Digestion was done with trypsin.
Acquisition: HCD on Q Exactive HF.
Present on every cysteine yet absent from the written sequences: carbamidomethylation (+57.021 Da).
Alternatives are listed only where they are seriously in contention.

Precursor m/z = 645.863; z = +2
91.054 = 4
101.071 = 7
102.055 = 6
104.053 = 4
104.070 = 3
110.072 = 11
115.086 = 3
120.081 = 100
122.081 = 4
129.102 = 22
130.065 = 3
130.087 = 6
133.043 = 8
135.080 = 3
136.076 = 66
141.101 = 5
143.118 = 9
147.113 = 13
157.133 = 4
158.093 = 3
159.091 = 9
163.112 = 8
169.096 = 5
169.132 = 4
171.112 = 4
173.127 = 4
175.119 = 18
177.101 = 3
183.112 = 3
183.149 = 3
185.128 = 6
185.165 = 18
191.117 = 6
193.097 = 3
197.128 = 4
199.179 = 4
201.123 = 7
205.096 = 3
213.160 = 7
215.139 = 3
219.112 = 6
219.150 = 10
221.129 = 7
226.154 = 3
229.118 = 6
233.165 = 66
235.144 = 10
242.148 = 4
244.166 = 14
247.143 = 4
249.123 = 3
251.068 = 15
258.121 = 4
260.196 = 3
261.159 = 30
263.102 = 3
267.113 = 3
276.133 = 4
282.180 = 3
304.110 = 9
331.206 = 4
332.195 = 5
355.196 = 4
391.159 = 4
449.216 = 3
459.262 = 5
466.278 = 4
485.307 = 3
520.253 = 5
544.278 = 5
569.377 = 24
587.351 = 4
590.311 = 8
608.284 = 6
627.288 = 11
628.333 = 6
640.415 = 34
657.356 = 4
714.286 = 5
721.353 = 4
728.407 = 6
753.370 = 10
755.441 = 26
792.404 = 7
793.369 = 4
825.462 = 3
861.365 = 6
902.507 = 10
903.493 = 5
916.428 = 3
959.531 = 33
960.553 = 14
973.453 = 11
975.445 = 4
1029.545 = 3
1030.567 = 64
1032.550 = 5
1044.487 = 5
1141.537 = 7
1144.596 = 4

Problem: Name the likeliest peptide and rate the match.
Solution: {"FLAGFDAPLALR": "near certain"}

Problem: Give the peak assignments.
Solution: imm F at 120.081; int AP-CO at 141.101; int LA-CO at 157.133; y1-NH3 at 158.093; int AP at 169.096; y1 at 175.119; int GF-CO at 177.101; int LA at 185.128; int GF at 205.096; a2 at 233.165; int LAG at 242.148; b2 at 261.159; int FD at 263.102; int AGF at 276.133; int APL at 282.180; b3 at 332.195; int AGFD at 391.159; y5 at 569.377; y6 at 640.415; y7 at 755.441; y8 at 902.507; y9 at 959.531; y10 at 1030.567
Probably mixed in: YVWALCPAGYYMQGVR [z=3] - y3 at 331.206; b3 at 449.216; b4 at 520.253; y5 at 590.311; y6 at 753.370; b6 at 793.369; y7 at 916.428; y8 at 973.453; y9 at 1044.487